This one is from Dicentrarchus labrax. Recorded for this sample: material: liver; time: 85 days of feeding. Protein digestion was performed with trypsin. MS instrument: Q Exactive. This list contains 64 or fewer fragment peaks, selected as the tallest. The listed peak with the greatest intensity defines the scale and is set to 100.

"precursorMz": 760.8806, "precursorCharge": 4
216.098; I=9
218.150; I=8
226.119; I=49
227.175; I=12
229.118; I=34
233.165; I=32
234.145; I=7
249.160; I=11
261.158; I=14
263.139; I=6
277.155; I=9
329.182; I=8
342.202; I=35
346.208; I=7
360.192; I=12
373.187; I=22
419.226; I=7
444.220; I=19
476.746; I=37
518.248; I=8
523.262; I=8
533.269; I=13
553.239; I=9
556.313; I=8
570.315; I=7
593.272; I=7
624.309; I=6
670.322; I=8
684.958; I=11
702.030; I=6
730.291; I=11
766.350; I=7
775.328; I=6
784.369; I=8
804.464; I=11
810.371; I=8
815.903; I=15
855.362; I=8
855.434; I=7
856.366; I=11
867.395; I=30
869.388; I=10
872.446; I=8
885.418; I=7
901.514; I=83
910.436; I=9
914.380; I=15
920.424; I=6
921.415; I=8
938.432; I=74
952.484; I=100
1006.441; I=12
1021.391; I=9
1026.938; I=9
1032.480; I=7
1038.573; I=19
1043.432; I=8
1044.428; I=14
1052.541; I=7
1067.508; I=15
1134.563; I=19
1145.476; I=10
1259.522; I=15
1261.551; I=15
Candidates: {"TANVHTDAGAPVYLYEYHHPPTFIQAK": "almost certain, 99%"}
Modifications: none | Molecular formula: C141H202N36O40 | Calculated monoisotopic mass: 3039.4879 Da | Precursor error: +1.8 ppm | Share of listed intensity explained: 39% | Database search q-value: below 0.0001 | Protein: Carboxylesterase 2b (ces2b, A0A8P4GEB0) | Location: 419-445 | Organism: Dicentrarchus labrax | Measured neutral mass: 3039.493 Da
Peak labels: y2 (218.150), y3 (346.208), y7 (804.464), y8 (901.514), y9 (1038.573), y13^2 (815.903), y14^2 (872.446), b5 (523.262), b6 (624.309), b8 (810.371), b9 (867.395), b10 (938.432), b11^2 (518.248), b12 (1134.563), y3-NH3 (329.182), b10-H2O (920.424), a10 (910.436), int(GAP) (226.119), int(PVY) (360.192), int(PPTFI) (556.313)
Probably co-isolated: IIPQFMC[+57.0215]QGGDFTNHNGTGGK, charge 3, m/z 760.35; its peaks: b2 (227.175), y3 (261.158), y5 (419.226), y6 (533.269), y7 (670.322), y8 (784.369), y9 (885.418), y10 (1032.480), y13 (1261.551)